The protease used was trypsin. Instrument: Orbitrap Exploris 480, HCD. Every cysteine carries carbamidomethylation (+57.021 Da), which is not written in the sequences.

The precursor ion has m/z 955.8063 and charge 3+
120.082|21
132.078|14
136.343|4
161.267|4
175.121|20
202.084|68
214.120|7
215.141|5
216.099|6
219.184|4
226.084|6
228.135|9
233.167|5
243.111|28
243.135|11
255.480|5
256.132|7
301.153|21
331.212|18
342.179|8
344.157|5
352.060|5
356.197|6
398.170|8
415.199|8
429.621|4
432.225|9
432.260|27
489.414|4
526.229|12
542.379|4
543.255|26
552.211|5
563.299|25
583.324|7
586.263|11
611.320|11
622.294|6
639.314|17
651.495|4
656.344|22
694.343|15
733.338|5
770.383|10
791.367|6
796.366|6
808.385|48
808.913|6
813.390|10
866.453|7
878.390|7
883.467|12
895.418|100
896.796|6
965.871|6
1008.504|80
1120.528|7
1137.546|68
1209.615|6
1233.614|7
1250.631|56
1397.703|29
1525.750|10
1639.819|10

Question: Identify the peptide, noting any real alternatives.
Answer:
  SNVNQINLNQTNQFLELSNMMTGVR (firm)

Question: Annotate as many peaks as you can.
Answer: [(895.418, "y8"), (1008.504, "y9"), (1137.546, "y10"), (202.084, "b2"), (1250.631, "y11"), (808.385, "y7"), (1397.703, "y12"), (243.111, "int NQ"), (432.260, "y4"), (543.255, "b5"), (563.299, "y5"), (656.344, "b6"), (120.082, "imm F"), (301.153, "b3"), (175.121, "y1"), (331.212, "y3"), (639.314, "b6-NH3"), (694.343, "y6"), (526.229, "b5-NH3"), (883.467, "b8"), (243.135, "int LE"), (1639.819, "y14"), (1525.750, "y13"), (770.383, "b7"), (228.135, "int IN"), (415.199, "b4"), (398.170, "b4-NH3"), (342.179, "int VNQ"), (1233.614, "y11-NH3"), (878.390, "y8-NH3"), (1120.528, "y10-NH3"), (214.120, "int NV"), (216.099, "int TN"), (356.197, "int NQI"), (791.367, "y7-NH3"), (344.157, "int NQT"), (215.141, "int LE-CO")]

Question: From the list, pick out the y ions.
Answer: y1, y3, y4, y5, y6, y7, y8, y9, y10, y11, y12, y13 and y14.

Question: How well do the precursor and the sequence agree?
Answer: We calculate m/z 955.8042, so the error is +2.1 ppm.